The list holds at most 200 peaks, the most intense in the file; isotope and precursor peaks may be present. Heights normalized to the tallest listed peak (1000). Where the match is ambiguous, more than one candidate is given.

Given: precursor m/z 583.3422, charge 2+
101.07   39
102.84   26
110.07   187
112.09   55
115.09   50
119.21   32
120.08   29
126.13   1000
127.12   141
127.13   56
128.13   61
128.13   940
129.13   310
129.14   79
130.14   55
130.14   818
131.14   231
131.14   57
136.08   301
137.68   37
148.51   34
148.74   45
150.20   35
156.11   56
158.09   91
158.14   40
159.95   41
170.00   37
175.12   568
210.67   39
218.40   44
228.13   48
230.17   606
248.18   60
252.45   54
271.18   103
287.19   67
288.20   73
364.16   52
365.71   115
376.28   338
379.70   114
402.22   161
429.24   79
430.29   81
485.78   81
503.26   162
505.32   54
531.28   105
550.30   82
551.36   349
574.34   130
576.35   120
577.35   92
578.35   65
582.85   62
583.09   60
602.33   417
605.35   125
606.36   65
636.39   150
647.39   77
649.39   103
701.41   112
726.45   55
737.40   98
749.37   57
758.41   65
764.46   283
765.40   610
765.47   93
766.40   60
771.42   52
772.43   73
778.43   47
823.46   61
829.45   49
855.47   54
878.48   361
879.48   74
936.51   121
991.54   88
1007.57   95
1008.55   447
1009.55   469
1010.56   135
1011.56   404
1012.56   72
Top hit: (+229.16)-GDTVYILR, 99%
Modifications: a TMT 6/10/11-plex tag on the N-terminus | Molecular formula: C50[13C]4H89N12[15N]O15 | Monoisotopic mass: 1164.6706 Da | Precursor error: -0.6 ppm | Intensity explained: 58% | Bonds covered: 7 of 7 | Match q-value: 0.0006 | Source protein: Sorbin and SH3 domain containing 2 (SORBS2, A0ABI7X4B2) | Organism: Felis catus | Observed mass: 1164.670 Da | Stretches of unproven order: none
Ion assignments:
126.13 → reporter
128.13 → reporter
130.14 → reporter
765.40 → b5
230.17 → whole tag
175.12 → y1
602.33 → b4
878.48 → b6
129.13 → reporter
136.08 → immonium Y
764.46 → y6
131.14 → reporter
503.26 → b3
402.22 → b2
127.12 → reporter
574.34 → prec-H2O(2+)
271.18 → y2-NH3
737.40 → a5
765.47 → y6 isotope
158.09 → y1-NH3
129.14 → reporter
879.48 → b6 isotope
288.20 → y2
287.19 → b1
128.13 → reporter
766.40 → b5 isotope
131.14 → reporter
127.13 → reporter
130.14 → reporter
112.09 → immonium R-NH3

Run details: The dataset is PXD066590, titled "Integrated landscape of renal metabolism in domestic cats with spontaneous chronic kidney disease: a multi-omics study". Sampled organism(s): Felis catus. The sample: material: kidney medulla. Peptides were produced with trypsin as the protease. Which instrument? Orbitrap Fusion Lumos.